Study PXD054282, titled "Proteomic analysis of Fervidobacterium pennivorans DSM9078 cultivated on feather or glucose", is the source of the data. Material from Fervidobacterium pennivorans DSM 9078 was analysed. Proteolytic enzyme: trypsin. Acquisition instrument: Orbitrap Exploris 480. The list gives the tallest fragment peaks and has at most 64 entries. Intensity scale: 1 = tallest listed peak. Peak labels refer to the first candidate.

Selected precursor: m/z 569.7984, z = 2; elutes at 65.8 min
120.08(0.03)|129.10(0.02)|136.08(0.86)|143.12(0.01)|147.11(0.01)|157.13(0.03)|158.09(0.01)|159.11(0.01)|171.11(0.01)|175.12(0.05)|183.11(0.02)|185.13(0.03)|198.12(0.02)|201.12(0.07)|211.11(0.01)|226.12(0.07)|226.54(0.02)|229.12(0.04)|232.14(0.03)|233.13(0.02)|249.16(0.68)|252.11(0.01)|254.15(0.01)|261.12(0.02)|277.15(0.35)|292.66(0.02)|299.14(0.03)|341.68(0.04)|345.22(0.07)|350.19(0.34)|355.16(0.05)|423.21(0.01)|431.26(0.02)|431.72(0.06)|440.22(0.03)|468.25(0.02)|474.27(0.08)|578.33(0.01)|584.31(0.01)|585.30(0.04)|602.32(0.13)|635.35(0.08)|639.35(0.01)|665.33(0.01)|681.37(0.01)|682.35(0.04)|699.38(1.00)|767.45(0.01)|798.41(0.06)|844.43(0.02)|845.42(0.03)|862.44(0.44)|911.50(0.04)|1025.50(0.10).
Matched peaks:
  175.12 y1+ +R
  232.14 y2+ +G
  345.22 y3+ +L
  474.27 y4+ +E
  602.32 y5+ +Q
  699.38 y6+ +P
  350.19 y6++
  862.44 y7+ +Y
  431.72 y7++
  1025.50 y8+ +Y
  277.15 b2+ +LY
  440.22 b3+ +Y
  665.33 b5+ +PQ
  158.09 y1-NH3+
  584.31 y5-H2O+
  585.30 y5-NH3+
  292.66 y5-H2O++
  681.37 y6-H2O+
  682.35 y6-NH3+
  341.68 y6-NH3++
  844.43 y7-H2O+
  845.42 y7-NH3+
  423.21 y7-NH3++
  249.16 a2+
  143.12 internal-LG-CO
  171.11 internal-LG
  198.12 internal-PQ-CO
  226.12 internal-PQ
  233.13 internal-YP-CO
  261.12 internal-YP
  355.16 internal-PQE
  468.25 internal-PQEL
  136.08 immonium Y
Leading candidate: LYYPQELGR
Conf.: confident
Modified residues: none | Calculated mass: 1137.5819 Da | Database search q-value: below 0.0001 | Neutral mass: 1137.582 Da | Cleavage: one end was not made by the enzyme